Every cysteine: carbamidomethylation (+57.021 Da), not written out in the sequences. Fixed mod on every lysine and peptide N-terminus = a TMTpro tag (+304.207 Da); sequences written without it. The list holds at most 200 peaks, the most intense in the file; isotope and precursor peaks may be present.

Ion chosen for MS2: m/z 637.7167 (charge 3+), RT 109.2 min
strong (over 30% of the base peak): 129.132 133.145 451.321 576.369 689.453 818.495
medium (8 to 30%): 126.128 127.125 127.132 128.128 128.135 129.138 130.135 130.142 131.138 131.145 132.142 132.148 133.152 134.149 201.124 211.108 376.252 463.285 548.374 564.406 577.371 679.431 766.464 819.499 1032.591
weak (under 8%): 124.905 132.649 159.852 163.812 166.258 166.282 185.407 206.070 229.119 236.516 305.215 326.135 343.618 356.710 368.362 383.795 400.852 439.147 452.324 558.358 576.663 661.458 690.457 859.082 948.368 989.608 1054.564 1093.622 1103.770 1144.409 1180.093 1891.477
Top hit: ASLIEVDLSDLK (confidence 99%)
Bonds covered: 10 of 11 | Residues whose order the peaks leave open: V6-D7
Peak identities: 451.32 y1, 564.41 y2, 679.43 y3, 766.46 y4, 376.25 b1, 463.29 b2, 576.37 b3, 689.45 b4, 818.50 b5, 1032.59 b7, 558.36 b3-H2O, 548.37 a3, 661.46 a4, 201.12 SL internal, 211.11 EV-H2O internal, 229.12 EV internal, 305.22 tag ion, 126.13 reporter ion, 127.13 reporter ion, 127.13 reporter ion, 128.13 reporter ion, 128.14 reporter ion, 129.13 reporter ion, 129.14 reporter ion, 130.14 reporter ion, 130.14 reporter ion, 131.14 reporter ion, 131.15 reporter ion, 132.14 reporter ion, 132.15 reporter ion, 133.15 reporter ion, 133.15 reporter ion, 134.15 reporter ion, 452.32 y1 isotope, 577.37 b3 isotope, 690.46 b4 isotope, 819.50 b5 isotope

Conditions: The sample derives from Rattus norvegicus. Sample conditions: material: whole brain. The protein sample was treated with trypsin for digestion. Instrument and fragmentation method: Orbitrap Fusion, HCD.